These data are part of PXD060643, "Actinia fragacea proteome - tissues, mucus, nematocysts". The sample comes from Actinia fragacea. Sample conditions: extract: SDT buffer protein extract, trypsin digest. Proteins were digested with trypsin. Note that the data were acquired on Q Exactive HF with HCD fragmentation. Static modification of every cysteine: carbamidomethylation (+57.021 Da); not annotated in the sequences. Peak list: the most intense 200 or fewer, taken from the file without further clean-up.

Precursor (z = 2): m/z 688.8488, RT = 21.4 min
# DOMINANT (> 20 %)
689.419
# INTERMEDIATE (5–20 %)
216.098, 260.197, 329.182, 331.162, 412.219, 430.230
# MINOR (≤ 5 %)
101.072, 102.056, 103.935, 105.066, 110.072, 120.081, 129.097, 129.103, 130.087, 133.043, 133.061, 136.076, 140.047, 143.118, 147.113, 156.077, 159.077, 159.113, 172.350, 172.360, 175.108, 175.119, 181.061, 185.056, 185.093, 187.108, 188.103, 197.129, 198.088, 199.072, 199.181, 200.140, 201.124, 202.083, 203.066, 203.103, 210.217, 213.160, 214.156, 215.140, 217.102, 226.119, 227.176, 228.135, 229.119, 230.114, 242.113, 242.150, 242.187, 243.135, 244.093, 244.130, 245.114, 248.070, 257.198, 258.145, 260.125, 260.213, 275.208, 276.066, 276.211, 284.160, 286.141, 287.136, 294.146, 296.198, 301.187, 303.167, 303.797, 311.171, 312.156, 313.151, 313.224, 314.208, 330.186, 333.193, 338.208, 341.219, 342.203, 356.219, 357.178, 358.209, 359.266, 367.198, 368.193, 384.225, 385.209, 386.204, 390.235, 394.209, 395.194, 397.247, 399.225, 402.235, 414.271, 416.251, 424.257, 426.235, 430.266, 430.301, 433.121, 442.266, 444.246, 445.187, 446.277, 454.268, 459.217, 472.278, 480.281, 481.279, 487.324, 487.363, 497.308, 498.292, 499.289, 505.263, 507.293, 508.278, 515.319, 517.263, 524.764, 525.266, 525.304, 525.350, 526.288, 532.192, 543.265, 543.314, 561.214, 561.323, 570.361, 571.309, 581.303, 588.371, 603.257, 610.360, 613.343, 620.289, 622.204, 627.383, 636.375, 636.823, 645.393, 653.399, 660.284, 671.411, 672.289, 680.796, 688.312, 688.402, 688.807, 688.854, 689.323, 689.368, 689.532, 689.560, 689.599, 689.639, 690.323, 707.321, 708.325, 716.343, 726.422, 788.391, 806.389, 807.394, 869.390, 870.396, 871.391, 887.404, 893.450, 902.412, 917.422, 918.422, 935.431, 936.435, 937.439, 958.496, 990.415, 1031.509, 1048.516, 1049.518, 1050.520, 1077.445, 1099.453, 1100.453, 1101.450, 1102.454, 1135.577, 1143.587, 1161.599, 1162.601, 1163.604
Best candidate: SQLLEVSDDDKK
Conf.: 99%
Other possibilities: none
Modifications: none
Elemental formula: C57H97N15O24
Calculated mass: 1375.6831 Da
Intensity explained: 25%
Precursor neutral mass: 1375.683 Da
Order not fixed by the main ion series: S1-Q2
Fragment annotation:
y1	147.113
y2	275.208
y3	390.235
y4	505.263
y5	620.289
y6	707.321
y7	806.389
y8	935.431
y9	1048.516
y9^2	524.764
y10	1161.599
y10^2	581.303
b2	216.098
b3	329.182
b4	442.266
b5	571.309
y1-H2O	129.103
y1-NH3	130.087
y2-H2O	257.198
y5-NH3	603.257
y8-H2O	917.422
y8-H2O^2	459.217
y10-H2O	1143.587
y11-NH3^2	636.823
b2-H2O	198.088
b2-NH3	199.072
b3-H2O	311.171
b3-NH3	312.156
b4-H2O	424.257
a2	188.103
a3	301.187
a4	414.271
a5	543.314
parent^2	688.854
int. LLE-H2O	338.208
int. LEV	342.203
int. LLE	356.219
int. SDDD	433.121
immonium Q	101.072
immonium E	102.056
b2 iso1	217.102
y2 iso1	276.211
b3 iso1	330.186
y9^2 iso1	525.266
y6 iso1	708.325
y7 iso1	807.394
y8-H2O iso1	918.422
y8 iso1	936.435
y8 iso2	937.439
y9 iso1	1049.518
y9 iso2	1050.520
y10 iso1	1162.601
y10 iso2	1163.604